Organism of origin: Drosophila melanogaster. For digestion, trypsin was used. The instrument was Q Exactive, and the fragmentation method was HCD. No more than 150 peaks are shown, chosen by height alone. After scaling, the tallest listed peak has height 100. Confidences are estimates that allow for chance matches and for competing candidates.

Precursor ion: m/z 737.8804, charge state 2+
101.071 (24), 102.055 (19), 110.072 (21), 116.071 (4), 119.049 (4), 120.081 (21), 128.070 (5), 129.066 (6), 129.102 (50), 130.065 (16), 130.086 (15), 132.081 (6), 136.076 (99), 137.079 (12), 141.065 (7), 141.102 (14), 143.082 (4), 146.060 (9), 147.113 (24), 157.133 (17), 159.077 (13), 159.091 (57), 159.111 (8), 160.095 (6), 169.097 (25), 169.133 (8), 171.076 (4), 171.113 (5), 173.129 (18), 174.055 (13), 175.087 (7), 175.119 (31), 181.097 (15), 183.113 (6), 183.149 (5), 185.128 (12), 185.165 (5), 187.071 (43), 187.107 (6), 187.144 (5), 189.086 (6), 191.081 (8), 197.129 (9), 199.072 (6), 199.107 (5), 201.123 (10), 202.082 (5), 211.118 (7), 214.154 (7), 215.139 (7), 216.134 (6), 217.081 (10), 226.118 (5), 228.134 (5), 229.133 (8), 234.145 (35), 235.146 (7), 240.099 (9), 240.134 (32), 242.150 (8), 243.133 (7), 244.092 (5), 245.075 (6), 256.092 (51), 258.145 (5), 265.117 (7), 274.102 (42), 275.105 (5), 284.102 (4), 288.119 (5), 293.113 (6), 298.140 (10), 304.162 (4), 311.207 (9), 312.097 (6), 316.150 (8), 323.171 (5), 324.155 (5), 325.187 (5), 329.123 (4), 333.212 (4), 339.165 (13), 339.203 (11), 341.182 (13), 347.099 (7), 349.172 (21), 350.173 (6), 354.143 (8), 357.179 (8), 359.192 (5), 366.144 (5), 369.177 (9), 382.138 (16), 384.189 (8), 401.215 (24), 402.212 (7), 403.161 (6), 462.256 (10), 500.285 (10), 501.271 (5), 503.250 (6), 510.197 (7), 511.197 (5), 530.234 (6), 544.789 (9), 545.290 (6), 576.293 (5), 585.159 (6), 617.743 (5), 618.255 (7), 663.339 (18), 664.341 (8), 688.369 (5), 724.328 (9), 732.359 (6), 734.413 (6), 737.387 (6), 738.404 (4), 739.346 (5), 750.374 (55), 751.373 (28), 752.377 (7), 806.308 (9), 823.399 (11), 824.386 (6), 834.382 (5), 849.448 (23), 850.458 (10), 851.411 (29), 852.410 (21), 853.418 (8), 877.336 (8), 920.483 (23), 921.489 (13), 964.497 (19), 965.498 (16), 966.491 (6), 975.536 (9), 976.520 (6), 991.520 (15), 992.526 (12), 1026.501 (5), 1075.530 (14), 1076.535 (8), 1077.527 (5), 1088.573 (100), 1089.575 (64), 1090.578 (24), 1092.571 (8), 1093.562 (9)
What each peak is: 175.119 y(1) | 304.162 y(2) | 401.215 y(3) | 500.285 y(4) | 663.339 y(5) | 750.374 y(6) | 849.448 y(7) | 920.483 y(8) | 991.520 y(9) | 1088.573 y(10) | 544.789 y(10)(2+) | 187.071 b(2) | 274.102 b(3) | 384.189 y(3)-17 | 732.359 y(6)-18 | 256.092 b(3)-18 | 369.177 b(4)-18 | 159.077 a(2) | 240.134 internal-PAA | 242.150 internal-AAV | 258.145 internal-AVS | 339.203 internal-PAAV | 350.173 internal-VSY | 102.055 imm(E) | 136.076 imm(Y) | 137.079 imm(Y) 13C | 275.105 b(3) 13C | 545.290 y(10)(2+) 13C | 664.341 y(5) 13C | 751.373 y(6) 13C | 752.377 y(6) 13C2 | 850.458 y(7) 13C | 921.489 y(8) 13C | 992.526 y(9) 13C | 1089.575 y(10) 13C | 1090.578 y(10) 13C2
Putative IDs: {"GESLPAAVSYVPER": "99%"}
Modifications: none; Calculated mass: 1473.7464 Da; Matched intensity: 43%; Bonds covered: 12 of 13